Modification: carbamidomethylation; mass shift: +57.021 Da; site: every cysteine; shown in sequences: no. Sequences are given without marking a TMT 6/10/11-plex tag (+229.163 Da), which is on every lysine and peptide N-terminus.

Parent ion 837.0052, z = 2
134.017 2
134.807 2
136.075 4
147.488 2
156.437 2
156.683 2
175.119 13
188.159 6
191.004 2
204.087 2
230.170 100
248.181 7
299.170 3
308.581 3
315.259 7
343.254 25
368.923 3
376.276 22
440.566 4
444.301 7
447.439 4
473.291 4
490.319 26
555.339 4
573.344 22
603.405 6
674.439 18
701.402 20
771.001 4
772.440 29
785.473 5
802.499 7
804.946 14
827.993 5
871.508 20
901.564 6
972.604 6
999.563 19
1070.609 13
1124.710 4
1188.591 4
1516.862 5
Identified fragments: 376.276 = y1; 490.319 = y2; 603.405 = y3; 674.439 = y4; 802.499 = y5; 901.564 = y6; 972.604 = y7; 343.254 = b1; 444.301 = b2; 573.344 = b3; 701.402 = b4; 772.440 = b5; 871.508 = b6; 999.563 = b7; 1070.609 = b8; 473.291 = y2-NH3; 785.473 = y5-NH3; 555.339 = b3-H2O; 315.259 = a1; 827.993 = precursor-H2O²⁺; 299.170 = internal-QAV; 230.170 = whole tag
Match: LTEQAVQAINK [99%]
PTMs: only the fixed ones
Calculated mass: 1671.9925 Da
Matched intensity: 80%
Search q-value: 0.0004
Order taken from the database: none

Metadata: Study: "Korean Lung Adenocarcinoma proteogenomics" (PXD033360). Organism of origin: Homo sapiens. Digested with trypsin. Mass spectrometer Q Exactive, fragmentation HCD.